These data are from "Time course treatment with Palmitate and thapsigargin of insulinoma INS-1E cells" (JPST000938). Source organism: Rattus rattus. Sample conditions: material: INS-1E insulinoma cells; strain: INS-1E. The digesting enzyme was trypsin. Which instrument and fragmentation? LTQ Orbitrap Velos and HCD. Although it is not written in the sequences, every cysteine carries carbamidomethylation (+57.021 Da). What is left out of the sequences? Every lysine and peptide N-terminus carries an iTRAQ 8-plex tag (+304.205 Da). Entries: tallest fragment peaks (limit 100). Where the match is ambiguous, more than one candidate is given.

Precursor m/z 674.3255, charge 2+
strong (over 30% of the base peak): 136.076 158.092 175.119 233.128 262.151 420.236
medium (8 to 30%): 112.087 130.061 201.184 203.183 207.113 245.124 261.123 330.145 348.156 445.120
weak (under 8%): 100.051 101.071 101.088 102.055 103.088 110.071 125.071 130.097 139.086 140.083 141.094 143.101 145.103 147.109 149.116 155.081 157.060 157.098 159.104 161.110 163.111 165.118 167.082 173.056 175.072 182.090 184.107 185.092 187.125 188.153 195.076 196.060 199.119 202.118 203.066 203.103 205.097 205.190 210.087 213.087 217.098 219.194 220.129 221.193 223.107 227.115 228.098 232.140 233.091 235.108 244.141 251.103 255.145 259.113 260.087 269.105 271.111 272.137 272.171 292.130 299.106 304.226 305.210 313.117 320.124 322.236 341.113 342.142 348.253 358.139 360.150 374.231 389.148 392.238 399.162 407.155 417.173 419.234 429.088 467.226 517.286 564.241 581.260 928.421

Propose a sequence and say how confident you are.
- DPYSFGDSR - 99%

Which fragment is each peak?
{"175.119": "y1", "262.151": "y2", "581.260": "y5", "928.421": "y8", "420.236": "b1", "517.286": "b2", "158.092": "y1-NH3", "244.141": "y2-H2O", "245.124": "y2-NH3", "360.150": "y3-NH3", "417.173": "y4-NH3", "564.241": "y5-NH3", "392.238": "a1", "173.056": "int. GD", "175.072": "int. DS-CO", "203.066": "int. DS", "205.097": "int. FG", "207.113": "int. SF-CO", "217.098": "int. SF-H2O", "223.107": "int. YS-CO", "233.091": "int. YS-H2O", "233.128": "int. PY-CO", "235.108": "int. SF", "251.103": "int. YS", "260.087": "int. GDS", "261.123": "int. PY", "292.130": "int. SFG", "320.124": "int. FGD", "330.145": "int. PYS-H2O", "348.156": "int. PYS", "407.155": "int. SFGD", "112.087": "imm R-NH3", "136.076": "imm Y", "305.210": "cleaved tag"}

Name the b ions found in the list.
b1 and b2.

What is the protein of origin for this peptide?
Nuclear receptor coactivator 5 (Ncoa5, A0A8I6AHM9, Rattus norvegicus), residues 22 to 30.

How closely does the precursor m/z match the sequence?
The expected m/z is 674.3278, making the error -3.3 ppm.

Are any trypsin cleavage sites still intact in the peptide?
None were missed.